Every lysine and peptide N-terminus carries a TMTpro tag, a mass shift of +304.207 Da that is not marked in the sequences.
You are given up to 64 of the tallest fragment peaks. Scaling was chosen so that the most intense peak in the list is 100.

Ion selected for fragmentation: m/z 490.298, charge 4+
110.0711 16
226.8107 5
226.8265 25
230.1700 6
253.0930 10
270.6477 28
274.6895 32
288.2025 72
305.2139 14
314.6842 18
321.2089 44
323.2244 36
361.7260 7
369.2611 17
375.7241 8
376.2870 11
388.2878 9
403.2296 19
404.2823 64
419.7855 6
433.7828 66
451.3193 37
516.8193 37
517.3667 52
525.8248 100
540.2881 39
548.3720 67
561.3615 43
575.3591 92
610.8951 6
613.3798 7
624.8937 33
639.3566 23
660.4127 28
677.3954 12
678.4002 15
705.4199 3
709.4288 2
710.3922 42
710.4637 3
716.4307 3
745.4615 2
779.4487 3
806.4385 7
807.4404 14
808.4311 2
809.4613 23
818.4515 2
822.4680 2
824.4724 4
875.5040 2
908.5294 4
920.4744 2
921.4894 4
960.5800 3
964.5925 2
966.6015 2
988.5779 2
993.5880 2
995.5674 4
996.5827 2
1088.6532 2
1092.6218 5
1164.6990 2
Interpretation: KEPSVVAVHDLR (0.99)
Modified residues: only the fixed ones
Explained intensity: 53%
Backbone bonds with an ion: 10 of 11
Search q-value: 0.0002
Protein match: Membrane protein necessary for nodulation/competitiveness (nfeD, Q6MKS8)
Precursor neutral mass: 1957.163 Da
Explained peaks:
  110.0711 imm(H)
  253.0930 int(HD)
  270.6477 y4²⁺
  288.2025 y2
  305.2139 cleaved tag
  369.2611 b1²⁺
  403.2296 y3
  433.7828 b2²⁺
  516.8193 b4-H2O²⁺
  525.8248 b4²⁺
  540.2881 y4
  575.3591 b5²⁺
  624.8937 b6²⁺
  639.3566 y5
  660.4127 b7²⁺
  710.3922 y6
  809.4613 y7
  908.5294 y8
  995.5674 y9
  1092.6218 y10

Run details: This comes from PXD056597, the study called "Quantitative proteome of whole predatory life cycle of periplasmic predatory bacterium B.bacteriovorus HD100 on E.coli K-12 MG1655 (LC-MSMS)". Sampled organism(s): Bdellovibrio bacteriovorus HD100. Conditions of this sample: strain: HD100 and K-12 MG1655; material: cell pellet; genotype: wild type; medium: Ca/HEPES buffer. Protease used: trypsin. MS/MS acquired on Orbitrap Fusion Lumos.